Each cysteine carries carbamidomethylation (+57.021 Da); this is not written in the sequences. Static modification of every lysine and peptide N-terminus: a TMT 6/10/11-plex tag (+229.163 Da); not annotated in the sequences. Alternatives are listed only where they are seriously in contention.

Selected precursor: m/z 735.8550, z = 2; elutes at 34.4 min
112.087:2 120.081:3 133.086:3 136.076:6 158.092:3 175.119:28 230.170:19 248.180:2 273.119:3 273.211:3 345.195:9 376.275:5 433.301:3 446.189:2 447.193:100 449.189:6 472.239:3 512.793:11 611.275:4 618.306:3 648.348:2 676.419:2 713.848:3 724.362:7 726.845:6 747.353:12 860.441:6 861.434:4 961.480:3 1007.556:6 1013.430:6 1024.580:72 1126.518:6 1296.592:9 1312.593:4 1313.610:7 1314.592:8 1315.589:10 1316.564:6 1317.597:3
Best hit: DLCEITGYDR
Probability correct: 0.99
Molecular formula: C59[13C]4H100N15[15N]O22S
Theoretical neutral mass: 1469.7023 Da
Error: -4.7 ppm
Share of listed intensity explained: 33%
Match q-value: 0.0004
Taxon: Mus musculus
Measured neutral mass: 1469.695 Da
Order not shown by the fragments: G7-D9
Annotated peaks:
mz,ion
112.09,imm R-NH3
136.08,imm Y
158.09,y1-NH3
175.12,y1
230.17,cleaved tag
273.12,y2-NH3
345.20,b1
611.28,y5
618.31,b3
724.36,y6
726.85,precursor-H2O++
747.35,b4
860.44,b5
961.48,b6
1013.43,y8
1126.52,y9
1296.59,b9

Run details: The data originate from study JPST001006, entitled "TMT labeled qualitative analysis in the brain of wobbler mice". Material from Mus musculus was analysed. Conditions of this sample: material: brain; tmt mix: wobbler and wild type; fraction: 5. The protease here was trypsin. Instrument for these spectra: Q Exactive.